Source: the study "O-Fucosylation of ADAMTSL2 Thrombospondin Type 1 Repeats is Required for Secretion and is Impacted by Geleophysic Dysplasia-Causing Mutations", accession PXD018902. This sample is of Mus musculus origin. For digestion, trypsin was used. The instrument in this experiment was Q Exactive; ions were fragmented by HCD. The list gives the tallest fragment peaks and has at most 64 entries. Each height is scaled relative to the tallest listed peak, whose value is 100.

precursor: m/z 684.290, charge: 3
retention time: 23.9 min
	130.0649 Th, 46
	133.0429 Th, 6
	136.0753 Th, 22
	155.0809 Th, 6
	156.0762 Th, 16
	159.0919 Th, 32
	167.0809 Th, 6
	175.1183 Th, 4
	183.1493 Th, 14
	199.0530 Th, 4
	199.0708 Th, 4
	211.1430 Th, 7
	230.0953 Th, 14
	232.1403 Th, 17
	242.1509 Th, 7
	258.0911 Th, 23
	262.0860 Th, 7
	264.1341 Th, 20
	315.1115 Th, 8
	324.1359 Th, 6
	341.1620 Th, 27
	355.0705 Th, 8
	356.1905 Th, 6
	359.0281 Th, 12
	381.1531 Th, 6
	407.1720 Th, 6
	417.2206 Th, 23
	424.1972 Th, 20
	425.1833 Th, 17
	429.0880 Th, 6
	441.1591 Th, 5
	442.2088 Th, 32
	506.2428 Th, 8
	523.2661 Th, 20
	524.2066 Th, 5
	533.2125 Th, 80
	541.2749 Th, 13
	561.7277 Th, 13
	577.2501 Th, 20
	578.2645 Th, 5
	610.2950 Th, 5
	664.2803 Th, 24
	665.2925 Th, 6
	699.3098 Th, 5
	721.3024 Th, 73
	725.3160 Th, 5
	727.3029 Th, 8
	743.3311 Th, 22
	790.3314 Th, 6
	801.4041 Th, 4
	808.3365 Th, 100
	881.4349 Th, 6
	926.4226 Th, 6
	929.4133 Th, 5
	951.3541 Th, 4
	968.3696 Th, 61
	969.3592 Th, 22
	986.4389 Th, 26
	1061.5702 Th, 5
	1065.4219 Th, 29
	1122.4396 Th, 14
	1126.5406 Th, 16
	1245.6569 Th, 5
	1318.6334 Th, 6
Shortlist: {"[+26.0157]-QWTVSDWGPC[+57.0215]SGSC[+57.0215]GQGR": "fairly high"}
Modifications: an acetaldehyde adduct on the N-terminus, carbamidomethylation on C10 and carbamidomethylation on C14
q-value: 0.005
Source protein: ADAMTS-like protein 2 (Adamtsl2, Q7TSK7)
Protein's organism: Mus musculus
Observed mass: 2049.848 Da
Order taken from the database: S5-D6, G15-Q16
Peak assignments:
133.0429 → imm. C(cam)
155.0809 → b1
159.0919 → imm. W
175.1183 → y1
230.0953 → internal-PC[+57.0215]-CO
232.1403 → y2
258.0911 → internal-PC[+57.0215]
315.1115 → internal-GPC[+57.0215]
324.1359 → b2-NH3
341.1620 → b2
417.2206 → y4
424.1972 → b3-H2O
425.1833 → b3-NH3
442.2088 → b3
523.2661 → b4-H2O
524.2066 → y10-H2O++
533.2125 → y10++
541.2749 → b4
561.7277 → y11++
577.2501 → y5
610.2950 → b5-H2O
664.2803 → y6
721.3024 → y7
725.3160 → b6-H2O
743.3311 → b6
790.3314 → y8-H2O
808.3365 → y8
929.4133 → b7
968.3696 → y9
986.4389 → b8
1065.4219 → y10
1122.4396 → y11